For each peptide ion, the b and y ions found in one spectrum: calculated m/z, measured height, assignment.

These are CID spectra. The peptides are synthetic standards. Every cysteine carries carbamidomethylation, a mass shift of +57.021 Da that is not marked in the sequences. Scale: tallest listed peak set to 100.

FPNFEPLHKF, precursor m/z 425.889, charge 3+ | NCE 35
166.086 29 y1
216.124 2 y3 2+
245.128 10 b2
272.666 1 y4 2+
294.181 7 y2
321.192 45 y5 2+
359.171 5 b3
385.713 1 y6 2+
431.240 10 y3
459.248 6 y7 2+
491.743 5 b8 2+
506.240 14 b4
516.269 38 y8 2+
544.324 4 y4
555.790 19 b9 2+
564.795 100 y9 2+
635.282 22 b5
641.377 25 y5
732.335 3 b6
770.420 3 y6
845.419 1 b7
917.488 1 y7
982.478 1 b8

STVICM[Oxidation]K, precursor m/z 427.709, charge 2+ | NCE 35
147.113 3 y1
189.087 30 b2
284.135 1 y4 2+
288.155 12 b3
294.148 2 y2
333.669 33 y5 2+
384.193 5 y6 2+
401.239 16 b4
454.179 33 y3
561.270 2 b5
567.263 74 y4
666.331 100 y5
708.305 3 b6
767.379 1 y6

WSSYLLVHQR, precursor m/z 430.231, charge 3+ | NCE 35
175.119 1 y1
220.622 6 y3 2+
270.156 8 y4 2+
274.119 13 b2
303.178 7 y2
326.698 14 y5 2+
361.151 1 b3
383.240 10 y6 2+
440.236 14 y3
464.772 31 y7 2+
493.758 1 b8 2+
508.288 81 y8 2+
524.214 1 b4
539.305 8 y4
551.804 100 y9 2+
557.788 3 b9 2+
637.298 1 b5
652.389 3 y5
750.382 2 b6
765.473 1 y6
849.451 1 b7
928.536 1 y7

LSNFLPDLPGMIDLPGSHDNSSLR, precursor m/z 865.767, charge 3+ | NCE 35
288.203 1 y2
288.659 1 y5 2+
315.166 4 b3
346.172 1 y6 2+
375.235 11 y3
458.218 1 y8 2+
462.235 37 b4
462.267 37 y4
486.728 1 y9 2+
535.255 7 y10 2+
575.319 92 b5
576.310 34 y5
591.797 17 y11 2+
649.310 2 y12 2+
672.372 2 b6
691.337 2 y6
705.852 5 y13 2+
771.372 2 y14 2+
787.398 3 b7
799.883 4 y15 2+
828.396 5 y7
848.410 100 y16 2+
900.483 7 b8
904.952 49 y17 2+
915.428 2 y8
952.982 9 b18 2+
972.449 1 y9
997.535 1 b9
1054.557 1 b10
1069.502 20 y10
1154.549 1 b22 2+
1182.586 14 y11
1185.597 1 b11
1241.605 3 y23 2+
1297.613 4 y12
1298.681 2 b12
1410.697 1 y13
1413.708 4 b13
1526.792 1 b14
1541.738 1 y14
1598.759 1 y15
1623.845 1 b15
1680.867 1 b16
1695.812 1 y16
1808.896 1 y17

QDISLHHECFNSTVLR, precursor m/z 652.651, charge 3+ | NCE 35
194.139 1 y3 2+
244.093 5 b2
288.179 6 y5 2+
288.203 6 y2
345.201 1 y6 2+
347.680 1 b6 2+
357.177 10 b3
387.271 9 y3
416.209 3 b7 2+
418.735 1 y7 2+
444.209 5 b4
488.319 21 y4
498.750 8 y8 2+
557.293 3 b5
560.746 13 b9 2+
563.271 11 y9 2+
575.351 42 y5
631.801 81 y10 2+
634.280 100 b10 2+
689.394 32 y6
691.301 17 b11 2+
694.352 4 b6
700.330 90 y11 2+
756.872 33 y12 2+
785.341 3 b13 2+
800.388 73 y13 2+
831.411 4 b7
834.875 9 b14 2+
836.462 24 y7
856.930 87 y14 2+
891.417 5 b15 2+
914.444 14 y15 2+
960.453 1 b8
996.493 17 y8
1120.484 1 b9
1125.536 12 y9
1262.595 1 y10
1267.552 1 b10
1599.770 1 y13

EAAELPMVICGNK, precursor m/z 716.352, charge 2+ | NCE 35
201.087 1 b2
261.156 1 y2
272.124 1 b3
318.177 2 y3
345.684 1 y6 2+
401.167 5 b4
411.204 1 y7 2+
459.730 2 y8 2+
478.208 12 y4
514.251 20 b5
516.272 3 y9 2+
580.794 1 y10 2+
591.292 10 y5
611.304 1 b6
616.312 4 y11 2+
690.360 4 y6
742.344 2 b7
821.401 2 y7
841.412 6 b8
918.454 100 y8
954.496 6 b9
1031.538 15 y9
1114.527 2 b10
1160.580 4 y10
1171.549 1 b11
1231.617 1 y11
1285.592 1 b12
1302.654 1 y12